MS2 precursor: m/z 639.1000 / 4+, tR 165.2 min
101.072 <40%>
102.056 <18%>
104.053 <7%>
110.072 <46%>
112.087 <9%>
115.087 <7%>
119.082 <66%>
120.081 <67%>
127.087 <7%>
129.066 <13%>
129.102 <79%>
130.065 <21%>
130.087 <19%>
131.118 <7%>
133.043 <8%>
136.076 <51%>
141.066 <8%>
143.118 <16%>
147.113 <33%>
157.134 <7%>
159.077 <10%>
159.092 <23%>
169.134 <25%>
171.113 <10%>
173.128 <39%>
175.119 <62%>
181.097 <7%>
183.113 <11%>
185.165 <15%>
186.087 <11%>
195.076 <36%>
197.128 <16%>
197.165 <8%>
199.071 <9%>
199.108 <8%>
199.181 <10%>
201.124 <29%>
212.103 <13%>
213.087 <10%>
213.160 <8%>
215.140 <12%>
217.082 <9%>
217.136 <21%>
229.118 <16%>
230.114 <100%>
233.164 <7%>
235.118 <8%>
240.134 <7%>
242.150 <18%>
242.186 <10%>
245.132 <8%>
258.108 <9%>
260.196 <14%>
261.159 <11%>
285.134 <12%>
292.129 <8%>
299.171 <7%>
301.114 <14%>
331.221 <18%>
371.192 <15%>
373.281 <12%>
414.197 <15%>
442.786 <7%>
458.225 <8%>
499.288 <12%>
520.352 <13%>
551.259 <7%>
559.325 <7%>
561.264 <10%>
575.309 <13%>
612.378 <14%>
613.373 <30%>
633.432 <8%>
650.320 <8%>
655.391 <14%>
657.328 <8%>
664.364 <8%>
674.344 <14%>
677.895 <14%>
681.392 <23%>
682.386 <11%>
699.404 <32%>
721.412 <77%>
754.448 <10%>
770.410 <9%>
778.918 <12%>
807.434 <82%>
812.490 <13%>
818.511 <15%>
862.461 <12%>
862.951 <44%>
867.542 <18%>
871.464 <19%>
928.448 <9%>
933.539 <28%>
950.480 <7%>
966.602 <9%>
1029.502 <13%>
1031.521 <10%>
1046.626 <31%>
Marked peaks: 175.119 (y1+ +R); 331.221 (y2+ +R); 442.786 (y7++); 613.373 (y10++ +NQV); 677.895 (y11++ +E); 721.412 (y12++ +S); 778.918 (y13++ +D); 807.434 (y14++ +G); 871.464 (y15++ +Q); 242.186 (b2+ +KL); 499.288 (b4+ +QE); 612.378 (b5+ +L); 699.404 (b6+ +S); 812.490 (b7+ +I); 655.391 (y5-NH3+); 867.542 (y7-NH3+); 966.602 (y8-NH3+); 770.410 (y13-NH3++); 862.461 (y15-H2O++); 862.951 (y15-NH3++); 681.392 (b6-H2O+); 299.171 (IQG internal); 301.114 (QGD internal); 371.192 (LQE internal); 414.197 (IQGD internal); 458.225 (QELS internal); 101.072 (Imm-Q); 102.056 (Imm-E); 112.087 (Imm-R-NH3)
Sequences that fit: {"KLQELSIQGDSENQVLVLVERR": "90%"}
Modifications: none
Elemental formula: C109H189N33O37
Protein's organism: Homo sapiens
Precursor neutral mass: 2552.371 Da
Residues whose order the peaks leave open: K1-L2, Q3-E4, N13-V15, L16-E20

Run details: The sample was sourced from Homo sapiens. Conditions of this sample: material: peripheral blood mononuclear cells; treatment: untreated control; extract: cytoplasmic proteins; method: LC-MS/MS, Q Exactive. The digest was prepared with trypsin. The technique used to fragment the peptides was HCD.